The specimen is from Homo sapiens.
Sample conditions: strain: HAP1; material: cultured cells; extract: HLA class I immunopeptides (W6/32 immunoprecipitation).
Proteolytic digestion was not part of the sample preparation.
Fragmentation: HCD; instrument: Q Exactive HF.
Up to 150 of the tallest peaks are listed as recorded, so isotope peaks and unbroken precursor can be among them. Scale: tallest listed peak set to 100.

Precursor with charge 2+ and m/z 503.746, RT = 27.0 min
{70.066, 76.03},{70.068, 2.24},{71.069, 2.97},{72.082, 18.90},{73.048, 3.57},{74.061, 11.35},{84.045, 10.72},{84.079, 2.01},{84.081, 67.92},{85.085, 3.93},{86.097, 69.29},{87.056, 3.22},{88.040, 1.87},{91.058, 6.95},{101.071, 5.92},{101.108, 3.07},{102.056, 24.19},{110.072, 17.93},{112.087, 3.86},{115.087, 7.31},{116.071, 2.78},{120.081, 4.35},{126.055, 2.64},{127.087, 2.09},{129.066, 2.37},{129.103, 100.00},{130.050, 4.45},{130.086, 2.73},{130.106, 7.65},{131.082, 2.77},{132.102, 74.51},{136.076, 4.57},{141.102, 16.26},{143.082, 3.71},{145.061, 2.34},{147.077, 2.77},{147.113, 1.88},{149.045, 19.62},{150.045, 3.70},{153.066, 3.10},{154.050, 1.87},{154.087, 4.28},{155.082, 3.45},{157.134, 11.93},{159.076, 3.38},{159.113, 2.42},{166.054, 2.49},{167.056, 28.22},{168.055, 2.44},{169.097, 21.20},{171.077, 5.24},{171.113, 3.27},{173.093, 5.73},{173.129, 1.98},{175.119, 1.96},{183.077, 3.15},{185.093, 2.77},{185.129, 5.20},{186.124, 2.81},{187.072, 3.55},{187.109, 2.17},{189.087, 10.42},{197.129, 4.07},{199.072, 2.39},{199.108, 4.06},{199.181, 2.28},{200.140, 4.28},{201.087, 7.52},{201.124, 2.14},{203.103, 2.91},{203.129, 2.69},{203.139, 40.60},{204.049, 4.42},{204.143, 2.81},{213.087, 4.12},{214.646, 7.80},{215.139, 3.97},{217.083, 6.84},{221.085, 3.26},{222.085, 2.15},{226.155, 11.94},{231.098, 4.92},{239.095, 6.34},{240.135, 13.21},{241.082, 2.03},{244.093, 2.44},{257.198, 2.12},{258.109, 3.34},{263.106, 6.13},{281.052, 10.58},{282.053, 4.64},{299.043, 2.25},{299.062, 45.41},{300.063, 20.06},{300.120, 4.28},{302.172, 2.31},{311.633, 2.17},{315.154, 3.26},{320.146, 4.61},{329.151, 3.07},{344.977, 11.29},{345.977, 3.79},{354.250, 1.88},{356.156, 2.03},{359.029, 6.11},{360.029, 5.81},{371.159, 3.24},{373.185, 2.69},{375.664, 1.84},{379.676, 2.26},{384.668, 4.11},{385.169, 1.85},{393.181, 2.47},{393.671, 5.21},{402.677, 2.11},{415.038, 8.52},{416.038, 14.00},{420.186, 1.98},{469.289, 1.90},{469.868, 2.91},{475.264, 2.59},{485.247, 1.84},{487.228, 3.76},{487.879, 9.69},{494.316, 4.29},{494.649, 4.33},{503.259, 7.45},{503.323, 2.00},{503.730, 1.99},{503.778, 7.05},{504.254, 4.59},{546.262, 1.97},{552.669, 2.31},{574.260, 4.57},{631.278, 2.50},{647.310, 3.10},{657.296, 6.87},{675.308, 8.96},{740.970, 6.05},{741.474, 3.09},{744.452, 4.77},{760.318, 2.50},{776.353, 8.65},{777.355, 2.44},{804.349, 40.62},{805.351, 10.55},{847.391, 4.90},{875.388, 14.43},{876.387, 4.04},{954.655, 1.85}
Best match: SERNSTEAL (0.99)
Theoretical neutral mass: 1005.4727 Da | Matched intensity: 31% | Bond coverage: 7 of 8 | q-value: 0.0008 | Protein match: E3 ubiquitin-protein ligase RLIM (RLIM, Q9NVW2) | Species: Homo sapiens | Measured neutral mass: 1005.477 Da | Residues whose order the peaks leave open: S1-E2
Ion assignments: 132.102 -> y1, 203.139 -> y2, 217.083 -> b2, 373.185 -> b3, 487.228 -> b4, 574.260 -> b5, 675.308 -> b6, 804.349 -> b7, 402.677 -> b7++, 875.388 -> b8, 185.129 -> y2-H2O, 199.072 -> b2-H2O, 356.156 -> b3-NH3, 657.296 -> b6-H2O, 329.151 -> b6-H2O++, 393.671 -> b7-H2O++, 189.087 -> a2, 546.262 -> a5, 647.310 -> a6, 776.353 -> a7, 847.391 -> a8, 74.061 -> immonium T, 84.045 -> immonium E-H2O, 86.097 -> immonium L/I, 87.056 -> immonium N, 102.056 -> immonium E, 112.087 -> immonium R-NH3, 204.143 -> y2 M+1, 777.355 -> a7 M+1, 805.351 -> b7 M+1, 876.387 -> b8 M+1